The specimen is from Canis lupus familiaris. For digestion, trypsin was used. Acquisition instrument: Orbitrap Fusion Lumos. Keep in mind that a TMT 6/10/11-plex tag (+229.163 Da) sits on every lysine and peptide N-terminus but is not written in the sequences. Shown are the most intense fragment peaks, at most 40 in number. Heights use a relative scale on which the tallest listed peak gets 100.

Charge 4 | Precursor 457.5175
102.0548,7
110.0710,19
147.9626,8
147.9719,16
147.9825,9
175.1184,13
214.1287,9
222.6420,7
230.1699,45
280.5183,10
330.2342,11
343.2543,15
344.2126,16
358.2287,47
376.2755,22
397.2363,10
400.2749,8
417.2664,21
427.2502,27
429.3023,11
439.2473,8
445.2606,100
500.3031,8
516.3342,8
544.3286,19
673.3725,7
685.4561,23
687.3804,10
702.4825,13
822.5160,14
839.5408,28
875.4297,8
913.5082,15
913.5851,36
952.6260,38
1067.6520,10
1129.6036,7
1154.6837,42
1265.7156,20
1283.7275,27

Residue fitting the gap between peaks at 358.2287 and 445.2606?
The interval measures 87.0319 and matches serine (S), residue mass 87.0320.

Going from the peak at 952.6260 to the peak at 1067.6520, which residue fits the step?
The difference is 115.0260, which corresponds to aspartate (D), residue mass 115.0269.

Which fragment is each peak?
| m/z | ion |
|---|---|
| 376.2755 | y1 +K |
| 702.4825 | y4 +GLR |
| 839.5408 | y5 +H |
| 280.5183 | y5^3 |
| 952.6260 | y6 +I |
| 1067.6520 | y7 +D |
| 1154.6837 | y8 +S |
| 1283.7275 | y9 +E |
| 358.2287 | b1 +Q |
| 445.2606 | b2 +S |
| 544.3286 | b3 +V |
| 673.3725 | b4 +E |
| 875.4297 | b6 +SD |
| 685.4561 | y4-17 |
| 822.5160 | y5-17 |
| 1265.7156 | y9-18 |
| 427.2502 | b2-18 |
| 330.2342 | a1 |
| 417.2664 | a2 |
| 516.3342 | a3 |
| 102.0548 | imm(E) |
| 110.0710 | imm(H) |
| 230.1699 | whole tag |

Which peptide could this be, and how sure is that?
- QSVESDIHGLRK, very high

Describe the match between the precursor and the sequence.
Error in ppm: -0.4 (calculated m/z 457.5177).

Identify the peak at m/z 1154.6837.
The signal at m/z 1154.6837 corresponds to y8, namely the last 8 residues (SDIHGLRK), charge 1+.

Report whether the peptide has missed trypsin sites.
The peptide has 1, after R11.